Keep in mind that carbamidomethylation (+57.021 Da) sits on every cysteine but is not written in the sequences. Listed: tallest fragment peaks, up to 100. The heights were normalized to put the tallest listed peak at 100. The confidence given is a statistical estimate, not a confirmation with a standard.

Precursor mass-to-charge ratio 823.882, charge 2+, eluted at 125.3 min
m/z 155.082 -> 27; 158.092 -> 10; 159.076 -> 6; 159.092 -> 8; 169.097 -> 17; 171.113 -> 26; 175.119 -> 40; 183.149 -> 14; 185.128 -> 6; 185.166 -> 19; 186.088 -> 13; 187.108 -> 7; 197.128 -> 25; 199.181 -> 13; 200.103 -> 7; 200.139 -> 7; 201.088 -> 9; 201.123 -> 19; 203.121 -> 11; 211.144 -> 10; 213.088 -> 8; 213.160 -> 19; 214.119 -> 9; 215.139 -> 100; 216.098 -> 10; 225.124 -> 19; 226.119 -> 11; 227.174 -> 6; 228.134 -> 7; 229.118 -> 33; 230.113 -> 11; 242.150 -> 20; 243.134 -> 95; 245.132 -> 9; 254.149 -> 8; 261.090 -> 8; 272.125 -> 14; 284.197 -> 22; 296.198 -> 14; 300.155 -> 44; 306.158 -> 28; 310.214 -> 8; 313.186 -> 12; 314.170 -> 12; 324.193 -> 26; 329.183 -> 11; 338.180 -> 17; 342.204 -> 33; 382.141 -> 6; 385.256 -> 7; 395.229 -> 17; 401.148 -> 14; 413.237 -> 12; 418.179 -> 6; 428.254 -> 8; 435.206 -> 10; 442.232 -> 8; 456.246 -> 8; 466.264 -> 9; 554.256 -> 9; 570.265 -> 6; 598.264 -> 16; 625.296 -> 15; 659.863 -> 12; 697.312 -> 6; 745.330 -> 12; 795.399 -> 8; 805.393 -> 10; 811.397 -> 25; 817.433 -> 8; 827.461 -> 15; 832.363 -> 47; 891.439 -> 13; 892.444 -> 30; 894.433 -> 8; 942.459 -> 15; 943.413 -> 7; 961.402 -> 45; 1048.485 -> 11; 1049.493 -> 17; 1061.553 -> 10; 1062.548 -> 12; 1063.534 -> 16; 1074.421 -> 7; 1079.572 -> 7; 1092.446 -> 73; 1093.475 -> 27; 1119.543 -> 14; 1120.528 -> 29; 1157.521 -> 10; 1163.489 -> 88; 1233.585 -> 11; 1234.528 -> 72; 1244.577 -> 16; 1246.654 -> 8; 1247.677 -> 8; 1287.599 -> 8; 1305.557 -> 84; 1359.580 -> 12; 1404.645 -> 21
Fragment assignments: 175.12 [y1] | 306.16 [y2] | 435.21 [y3] | 598.26 [y4] | 745.33 [y5] | 832.36 [y6] | 961.40 [y7] | 1092.45 [y8] | 1163.49 [y9] | 1234.53 [y10] | 1305.56 [y11] | 1404.65 [y12] | 243.13 [b2] | 342.20 [b3] | 413.24 [b4] | 1049.49 [b10] | 158.09 [y1-NH3] | 418.18 [y3-NH3] | 943.41 [y7-H2O] | 1074.42 [y8-H2O] | 225.12 [b2-H2O] | 324.19 [b3-H2O] | 395.23 [b4-H2O] | 466.26 [b5-H2O] | 215.14 [a2] | 171.11 [int VA] | 185.17 [int LV-CO] | 213.16 [int LV] | 214.12 [int AAA] | 242.15 [int VAA] | 261.09 [int ME] | 284.20 [int LVA] | 313.19 [int VAAA]
Leading candidate: ELVAAAMESFYEMR 99%
Molecular formula: C72H111N17O23S2; Calculated monoisotopic mass: 1645.7480 Da; Protein: ATPase, AAA family (Rmet_0986, Q1LPQ4); Measured neutral mass: 1645.749 Da

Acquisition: The sample was taken from Cupriavidus metallidurans CH34. The sample was digested using trypsin. Run on Orbitrap Exploris 480, fragmented with HCD.